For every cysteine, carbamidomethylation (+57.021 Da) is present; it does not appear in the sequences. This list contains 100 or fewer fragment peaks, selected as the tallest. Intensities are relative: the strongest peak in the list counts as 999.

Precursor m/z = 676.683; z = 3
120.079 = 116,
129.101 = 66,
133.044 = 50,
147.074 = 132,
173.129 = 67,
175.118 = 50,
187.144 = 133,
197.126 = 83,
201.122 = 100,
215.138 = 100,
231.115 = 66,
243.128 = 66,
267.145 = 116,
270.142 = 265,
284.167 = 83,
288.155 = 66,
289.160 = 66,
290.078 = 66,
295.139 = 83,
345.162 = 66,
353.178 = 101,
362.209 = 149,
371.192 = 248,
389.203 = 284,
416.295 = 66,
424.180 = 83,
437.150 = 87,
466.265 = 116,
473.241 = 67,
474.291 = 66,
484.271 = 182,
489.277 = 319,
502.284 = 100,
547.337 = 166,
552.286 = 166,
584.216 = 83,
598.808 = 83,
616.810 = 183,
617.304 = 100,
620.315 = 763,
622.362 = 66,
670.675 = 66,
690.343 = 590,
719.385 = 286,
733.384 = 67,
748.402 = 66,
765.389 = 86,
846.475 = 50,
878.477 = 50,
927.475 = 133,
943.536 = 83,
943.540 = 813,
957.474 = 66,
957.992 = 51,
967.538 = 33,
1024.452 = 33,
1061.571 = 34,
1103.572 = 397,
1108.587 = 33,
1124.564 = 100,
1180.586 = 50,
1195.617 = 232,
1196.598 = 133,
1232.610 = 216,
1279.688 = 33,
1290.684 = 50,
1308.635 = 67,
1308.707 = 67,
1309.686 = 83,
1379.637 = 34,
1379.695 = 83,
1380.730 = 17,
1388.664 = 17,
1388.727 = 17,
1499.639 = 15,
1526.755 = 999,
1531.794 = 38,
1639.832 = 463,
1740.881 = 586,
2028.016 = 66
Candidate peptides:
#1 SSITLFFECPEAVMLKR, probability 0.99
Chemical formula: C91H146N22O26S2 | Calculated mass: 2027.0220 Da | Explained intensity: 62% | Backbone bonds with an ion: 11 of 16 | Precursor neutral mass: 2027.027 Da
Peak identities: 120.079 [immonium F], 133.044 [immonium C(cam)], 147.074 [a2], 173.129 [internal SI-CO], 175.118 [y1], 187.144 [internal IT-CO], 201.122 [internal SI], 215.138 [internal IT], 231.115 [internal VM], 270.142 [b3-H2O], 288.155 [b3], 362.209 [internal TLF], 371.192 [b4-H2O], 389.203 [b4], 416.295 [y3], 437.150 [internal FEC], 474.291 [a5], 484.271 [b5-H2O], 502.284 [b5], 547.337 [y4], 552.286 [y9^2+], 584.216 [internal FFEC], 616.810 [y10^2+], 670.675 [precursor-H2O^3+], 690.343 [y11^2+], 846.475 [y7], 943.540 [y8], 1103.572 [y9], 1232.610 [y10], 1379.695 [y11], 1526.755 [y12], 1639.832 [y13], 1740.881 [y14], 2028.016 [precursor]

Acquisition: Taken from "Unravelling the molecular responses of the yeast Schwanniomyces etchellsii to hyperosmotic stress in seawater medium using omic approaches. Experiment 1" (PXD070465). For digestion, trypsin was used. Spectra were acquired on TripleTOF 6600+.